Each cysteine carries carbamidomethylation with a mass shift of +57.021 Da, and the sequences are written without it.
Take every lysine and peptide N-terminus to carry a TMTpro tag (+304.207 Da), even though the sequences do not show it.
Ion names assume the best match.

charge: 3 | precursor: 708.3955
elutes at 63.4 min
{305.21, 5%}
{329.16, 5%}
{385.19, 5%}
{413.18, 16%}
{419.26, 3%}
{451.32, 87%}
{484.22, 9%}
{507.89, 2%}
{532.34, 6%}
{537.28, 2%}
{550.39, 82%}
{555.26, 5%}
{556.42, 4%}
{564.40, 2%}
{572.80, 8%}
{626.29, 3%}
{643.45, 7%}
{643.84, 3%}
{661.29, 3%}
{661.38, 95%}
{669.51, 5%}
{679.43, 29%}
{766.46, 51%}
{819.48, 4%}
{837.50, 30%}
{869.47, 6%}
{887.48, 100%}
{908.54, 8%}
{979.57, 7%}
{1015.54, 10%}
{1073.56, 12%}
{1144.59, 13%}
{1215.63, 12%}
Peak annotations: 451.32 [y1]; 550.39 [y2]; 679.43 [y3]; 766.46 [y4]; 837.50 [y5]; 908.54 [y6]; 979.57 [y7]; 419.26 [b1]; 532.34 [b2]; 661.38 [b3]; 887.48 [b5]; 1073.56 [b6]; 1144.59 [b7]; 1215.63 [b8]; 819.48 [y5-H2O]; 869.47 [b5-H2O]; 329.16 [internal-WAA]; 413.18 [internal-PEW]; 484.22 [internal-PEWA]; 555.26 [internal-PEWAA]; 626.29 [internal-PEWAAA]; 305.21 [intact tag]
Plausible peptides:
#1 NLEPEWAAAASEVK, confident
PTMs: only the fixed ones
Elemental formula: C83[13C]14H153N19[15N]4O29
Precursor error: +4.3 ppm
Cleavages seen: 12 of 13
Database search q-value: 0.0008
Source protein: Protein disulfide-isomerase A6 (PDIA6, Q15084)
Measured neutral mass: 2122.165 Da
Order taken from the database: P4-E5

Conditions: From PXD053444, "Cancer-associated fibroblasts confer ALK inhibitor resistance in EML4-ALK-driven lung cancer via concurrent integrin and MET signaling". Species: Homo sapiens. Sample details: run type: fraction series; extract: whole proteome (no phospho-enrichment); tmt channels: vehicle (DMSO) or ALK inhibitor (AL1), monoculture or coculture with fibroblasts, 4 replicates each; fraction: 11. Proteins were proteolysed with trypsin. Measurements were performed with Q Exactive as the instrument.